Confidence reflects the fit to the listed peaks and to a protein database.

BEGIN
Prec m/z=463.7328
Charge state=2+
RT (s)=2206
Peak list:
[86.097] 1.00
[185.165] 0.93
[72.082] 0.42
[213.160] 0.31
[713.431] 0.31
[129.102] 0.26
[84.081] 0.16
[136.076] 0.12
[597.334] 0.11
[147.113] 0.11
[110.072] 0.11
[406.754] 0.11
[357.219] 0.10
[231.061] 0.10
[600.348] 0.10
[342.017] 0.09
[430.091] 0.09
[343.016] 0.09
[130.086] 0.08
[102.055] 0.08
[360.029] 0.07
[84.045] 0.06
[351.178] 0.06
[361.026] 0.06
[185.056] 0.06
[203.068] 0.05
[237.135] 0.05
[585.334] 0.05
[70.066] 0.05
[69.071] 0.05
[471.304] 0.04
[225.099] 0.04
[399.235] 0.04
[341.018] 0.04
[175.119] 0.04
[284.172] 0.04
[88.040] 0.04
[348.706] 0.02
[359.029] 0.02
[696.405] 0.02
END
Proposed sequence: DDVAELHK - 98%
PTMs: none; Molecular formula: C39H63N11O15; Monoisotopic mass: 925.4505 Da; Mass error: +0.6 ppm; Explained intensity: 48%; Bonds covered: 4 of 7; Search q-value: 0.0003; Order not fixed by the main ion series: A4-L6
Peaks accounted for: 72.082 is V immonium; 84.045 is E-H2O immonium; 84.081 is K-NH3 immonium; 86.097 is L/I immonium; 88.040 is a1; 102.055 is E immonium; 110.072 is H immonium; 129.102 is y1-H2O; 130.086 is y1-NH3; 147.113 is y1; 203.068 is a2; 231.061 is b2; 284.172 is y2; 348.706 is y6(2+); 597.334 is y5; 696.405 is y6

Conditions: In terms of species, the sample is from Escherichia coli. Recorded for this sample: strain: K-12; material: cell pellet; medium: M9 minimal medium with glucose. The peptides result from digestion with trypsin. MS/MS on Q Exactive Plus, fragmentation by HCD.